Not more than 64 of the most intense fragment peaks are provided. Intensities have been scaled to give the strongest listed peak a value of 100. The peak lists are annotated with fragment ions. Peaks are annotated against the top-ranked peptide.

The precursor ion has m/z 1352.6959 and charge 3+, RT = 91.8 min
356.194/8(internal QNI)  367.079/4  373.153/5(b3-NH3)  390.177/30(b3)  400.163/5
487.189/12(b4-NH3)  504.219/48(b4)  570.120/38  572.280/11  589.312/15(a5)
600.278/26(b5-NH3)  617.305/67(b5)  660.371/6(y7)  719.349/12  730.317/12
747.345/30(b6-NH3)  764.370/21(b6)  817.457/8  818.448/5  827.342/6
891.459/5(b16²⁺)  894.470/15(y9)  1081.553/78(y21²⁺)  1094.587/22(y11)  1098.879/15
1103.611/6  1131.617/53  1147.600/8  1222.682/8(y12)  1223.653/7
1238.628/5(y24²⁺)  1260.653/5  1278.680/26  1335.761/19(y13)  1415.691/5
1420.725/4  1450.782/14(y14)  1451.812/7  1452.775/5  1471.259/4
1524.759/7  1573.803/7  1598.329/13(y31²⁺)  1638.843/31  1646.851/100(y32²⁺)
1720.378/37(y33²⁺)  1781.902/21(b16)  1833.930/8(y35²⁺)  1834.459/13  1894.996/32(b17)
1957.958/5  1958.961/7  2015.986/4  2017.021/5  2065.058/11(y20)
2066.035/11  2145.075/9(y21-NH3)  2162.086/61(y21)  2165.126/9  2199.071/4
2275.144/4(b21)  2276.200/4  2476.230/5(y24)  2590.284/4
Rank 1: NFQNIFPPSATLHLSNIPPSVSEDDLKSLFSSNGGVVK
How sure: highly likely
PTMs: none
Formula: C182H283N47O58
Mass error: +0.5 ppm
Explained intensity: 67%
Backbone bonds with an ion: 16 of 37
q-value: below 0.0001
Organism: Mus musculus
Stretches of unproven order: N1-Q3, P8-L14, S15-N16, P19-V21, S22-D24, S28-L29, F30-S31, S32-K38

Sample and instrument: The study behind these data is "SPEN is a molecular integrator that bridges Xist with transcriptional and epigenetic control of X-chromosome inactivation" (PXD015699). The sample material stems from Mus musculus. Sample conditions: material: nuclear extract; extract: GFP-trap immunoprecipitate. Digestion enzyme: trypsin. Instrument = Q Exactive HF-X; fragmentation = HCD.